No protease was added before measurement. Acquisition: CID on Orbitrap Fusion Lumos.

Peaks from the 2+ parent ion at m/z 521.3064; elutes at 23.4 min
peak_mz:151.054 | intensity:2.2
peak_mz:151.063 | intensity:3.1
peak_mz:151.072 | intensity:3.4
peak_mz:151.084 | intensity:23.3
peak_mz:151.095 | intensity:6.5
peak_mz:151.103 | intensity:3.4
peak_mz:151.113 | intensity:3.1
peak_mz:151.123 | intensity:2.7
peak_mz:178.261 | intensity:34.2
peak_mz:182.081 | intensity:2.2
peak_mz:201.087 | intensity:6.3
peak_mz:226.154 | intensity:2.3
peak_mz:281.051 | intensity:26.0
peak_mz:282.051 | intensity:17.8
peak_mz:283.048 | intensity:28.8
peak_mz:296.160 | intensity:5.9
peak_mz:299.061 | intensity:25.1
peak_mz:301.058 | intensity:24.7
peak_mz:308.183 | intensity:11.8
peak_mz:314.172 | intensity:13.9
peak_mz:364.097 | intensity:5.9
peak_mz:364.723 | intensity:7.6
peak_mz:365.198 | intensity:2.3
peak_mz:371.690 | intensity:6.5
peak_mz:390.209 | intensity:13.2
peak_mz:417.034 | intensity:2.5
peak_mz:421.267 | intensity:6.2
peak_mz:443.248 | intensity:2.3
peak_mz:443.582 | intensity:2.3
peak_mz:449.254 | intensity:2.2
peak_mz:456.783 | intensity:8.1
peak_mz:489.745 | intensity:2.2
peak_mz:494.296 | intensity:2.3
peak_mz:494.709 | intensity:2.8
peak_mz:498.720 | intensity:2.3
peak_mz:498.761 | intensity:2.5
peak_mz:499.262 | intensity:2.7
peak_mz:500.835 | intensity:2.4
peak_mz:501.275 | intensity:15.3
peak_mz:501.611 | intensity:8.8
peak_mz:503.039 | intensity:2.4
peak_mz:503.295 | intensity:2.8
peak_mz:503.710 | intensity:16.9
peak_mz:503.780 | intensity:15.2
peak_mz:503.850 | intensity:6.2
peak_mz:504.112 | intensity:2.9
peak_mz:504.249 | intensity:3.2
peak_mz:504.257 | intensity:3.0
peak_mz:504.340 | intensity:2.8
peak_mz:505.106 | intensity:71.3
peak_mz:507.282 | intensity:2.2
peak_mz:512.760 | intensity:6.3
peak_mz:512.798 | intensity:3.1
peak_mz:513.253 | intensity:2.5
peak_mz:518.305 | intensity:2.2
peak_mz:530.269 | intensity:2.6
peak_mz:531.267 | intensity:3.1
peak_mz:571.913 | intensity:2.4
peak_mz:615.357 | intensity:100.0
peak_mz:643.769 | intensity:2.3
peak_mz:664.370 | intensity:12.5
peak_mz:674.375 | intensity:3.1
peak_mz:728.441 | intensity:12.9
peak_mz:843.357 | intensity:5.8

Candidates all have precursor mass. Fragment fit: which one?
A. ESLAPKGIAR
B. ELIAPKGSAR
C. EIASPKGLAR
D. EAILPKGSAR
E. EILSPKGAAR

Answer: D
Compare the matched b and y ions: 1 for A, 5 for B, 4 for C, 10 for D and 2 for E.

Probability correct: 0.98
Interpreted peaks: 390.21 is y4, 518.31 is y5, 615.36 is y6, 308.18 is y6(2+), 728.44 is y7, 364.72 is y7(2+), 421.27 is y8(2+), 456.78 is y9(2+), 201.09 is b2, 314.17 is b3, 501.28 is y5-NH3, 296.16 is b3-H2O, 512.80 is p-NH3(2+)